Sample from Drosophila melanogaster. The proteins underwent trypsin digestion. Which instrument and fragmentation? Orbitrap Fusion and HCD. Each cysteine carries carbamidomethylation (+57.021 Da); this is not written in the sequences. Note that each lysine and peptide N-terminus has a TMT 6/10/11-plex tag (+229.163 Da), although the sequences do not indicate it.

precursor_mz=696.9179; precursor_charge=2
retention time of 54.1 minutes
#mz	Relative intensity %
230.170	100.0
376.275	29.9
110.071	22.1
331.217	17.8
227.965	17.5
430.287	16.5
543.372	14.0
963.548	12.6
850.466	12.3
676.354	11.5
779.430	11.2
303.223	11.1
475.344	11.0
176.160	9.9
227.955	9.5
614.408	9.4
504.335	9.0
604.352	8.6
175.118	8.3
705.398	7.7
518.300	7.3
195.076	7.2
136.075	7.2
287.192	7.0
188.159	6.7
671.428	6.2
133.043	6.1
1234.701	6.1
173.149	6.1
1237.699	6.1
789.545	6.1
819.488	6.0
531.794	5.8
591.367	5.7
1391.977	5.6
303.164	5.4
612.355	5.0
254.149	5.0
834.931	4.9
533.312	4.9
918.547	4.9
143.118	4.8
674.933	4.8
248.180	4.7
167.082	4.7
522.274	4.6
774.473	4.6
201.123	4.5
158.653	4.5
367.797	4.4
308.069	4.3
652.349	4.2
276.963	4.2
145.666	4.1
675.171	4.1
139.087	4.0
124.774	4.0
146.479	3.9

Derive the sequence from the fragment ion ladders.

The 2+ precursor at m/z 696.9179 corresponds to a neutral mass of 1391.821 Da.

y series | from C-terminus | start H2O + H+ (19.018):
y1 376.275: +357.257 = K(+229.16)
y2 504.335: +128.060 = Q
y3 591.367: +87.032 = S
y5 779.430: +188.063 = a gap that fits G + M, or S + T (order open)
y6 850.466: +71.036 = A
y7 963.548: +113.082 = L/I
From the final y ion to the full peptide (MH+): 429.28 = a gap that fits L/I + S, or T + V, after taking off the terminal +229.16 (order open)

b series | from N-terminus | start H+ (1.007):
b1 331.217: +330.210 = T with the terminal +229.16
b2 430.287: +99.070 = V
b3 543.372: +113.085 = L/I
b4 614.408: +71.036 = A
b5 671.428: +57.020 = G

Joining the ladders at b 671.428 and y 591.367: 131.04 = M

The matched peptide reads TVIAGMSQK and has a calculated mass of 1391.821 Da. The ladders do not distinguish L from I.

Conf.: 0.99
Explained peaks:
| m/z | ion |
|---|---|
| 230.170 | whole tag |
| 303.223 | a1 |
| 331.217 | b1 |
| 376.275 | y1 |
| 430.287 | b2 |
| 504.335 | y2 |
| 543.372 | b3 |
| 591.367 | y3 |
| 614.408 | b4 |
| 671.428 | b5 |
| 779.430 | y5 |
| 850.466 | y6 |
| 963.548 | y7 |